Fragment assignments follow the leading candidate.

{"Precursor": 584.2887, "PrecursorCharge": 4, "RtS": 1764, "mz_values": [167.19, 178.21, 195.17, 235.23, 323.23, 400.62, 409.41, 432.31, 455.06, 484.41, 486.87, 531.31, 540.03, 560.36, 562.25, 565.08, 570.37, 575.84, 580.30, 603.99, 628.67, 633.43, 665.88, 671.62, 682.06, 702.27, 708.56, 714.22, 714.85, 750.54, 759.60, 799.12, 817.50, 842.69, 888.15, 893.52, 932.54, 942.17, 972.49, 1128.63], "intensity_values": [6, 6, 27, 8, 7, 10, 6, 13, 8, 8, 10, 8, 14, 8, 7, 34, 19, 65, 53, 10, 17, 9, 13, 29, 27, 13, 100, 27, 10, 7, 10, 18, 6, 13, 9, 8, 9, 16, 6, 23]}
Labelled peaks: y4 = 432.31, y5 = 560.36, y8 = 932.54, y10 = 1128.63, y10(2+) = 565.08, y12(2+) = 682.06, y12(3+) = 455.06, y14(2+) = 799.12, y15(2+) = 842.69, y15(3+) = 562.25, y17(2+) = 942.17, y17(3+) = 628.67, y19(3+) = 714.22, b2 = 195.17, b3 = 323.23, b9 = 972.49, b9(2+) = 486.87, b11(2+) = 603.99, b13(2+) = 702.27, b14(2+) = 759.60, b16(2+) = 888.15, a2 = 167.19, y11(2+) or b6-H2O = 633.43, y18(3+) or y6-H2O = 671.62
Best candidate: GHQEAQSPHPHPVDQEKTVGR
Confidence: firm
Lower-ranked matches: none in contention
Calculated monoisotopic mass: 2333.1261 Da | Share of listed intensity explained: 51% | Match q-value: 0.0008

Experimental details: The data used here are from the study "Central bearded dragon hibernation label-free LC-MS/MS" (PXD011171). Sampled organism(s): Pogona vitticeps. The protease used was trypsin. Acquired on Orbitrap Fusion Lumos. Expect fragment mass errors of up to 0.5 m/z.